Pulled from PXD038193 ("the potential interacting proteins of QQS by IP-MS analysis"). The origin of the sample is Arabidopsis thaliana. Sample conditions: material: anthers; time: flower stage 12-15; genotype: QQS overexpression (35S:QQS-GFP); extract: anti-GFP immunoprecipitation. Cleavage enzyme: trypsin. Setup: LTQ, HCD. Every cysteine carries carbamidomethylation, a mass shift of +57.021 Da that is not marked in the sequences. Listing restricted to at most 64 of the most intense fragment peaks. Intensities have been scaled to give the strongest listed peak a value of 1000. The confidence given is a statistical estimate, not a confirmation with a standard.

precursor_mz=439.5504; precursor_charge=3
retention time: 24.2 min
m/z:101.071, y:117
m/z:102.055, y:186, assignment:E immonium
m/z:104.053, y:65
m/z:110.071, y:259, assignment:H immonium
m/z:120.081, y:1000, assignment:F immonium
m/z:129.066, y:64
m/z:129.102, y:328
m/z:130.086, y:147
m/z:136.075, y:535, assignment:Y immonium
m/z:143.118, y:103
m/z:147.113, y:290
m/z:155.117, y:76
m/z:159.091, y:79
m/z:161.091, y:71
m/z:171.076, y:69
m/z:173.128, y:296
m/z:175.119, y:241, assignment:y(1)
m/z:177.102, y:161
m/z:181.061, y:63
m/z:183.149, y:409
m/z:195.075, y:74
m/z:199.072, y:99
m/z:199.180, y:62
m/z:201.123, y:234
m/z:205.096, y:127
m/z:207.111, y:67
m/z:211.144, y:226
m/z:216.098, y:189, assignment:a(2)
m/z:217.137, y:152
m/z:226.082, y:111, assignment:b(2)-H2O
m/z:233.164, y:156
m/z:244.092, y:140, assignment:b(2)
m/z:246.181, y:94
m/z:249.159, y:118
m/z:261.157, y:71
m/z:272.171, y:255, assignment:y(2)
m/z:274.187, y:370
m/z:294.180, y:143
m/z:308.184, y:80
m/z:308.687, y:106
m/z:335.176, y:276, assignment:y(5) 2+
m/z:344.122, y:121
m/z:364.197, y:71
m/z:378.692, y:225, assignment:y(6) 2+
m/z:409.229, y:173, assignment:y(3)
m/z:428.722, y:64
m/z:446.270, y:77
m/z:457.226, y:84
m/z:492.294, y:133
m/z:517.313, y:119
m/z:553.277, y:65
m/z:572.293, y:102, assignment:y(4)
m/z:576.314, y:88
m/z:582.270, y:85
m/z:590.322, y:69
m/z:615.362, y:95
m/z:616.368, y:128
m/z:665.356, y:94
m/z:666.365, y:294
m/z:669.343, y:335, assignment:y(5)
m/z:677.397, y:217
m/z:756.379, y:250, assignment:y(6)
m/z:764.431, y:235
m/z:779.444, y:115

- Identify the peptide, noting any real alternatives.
  NEGFLSPYHPR
Chance of being right: 0.99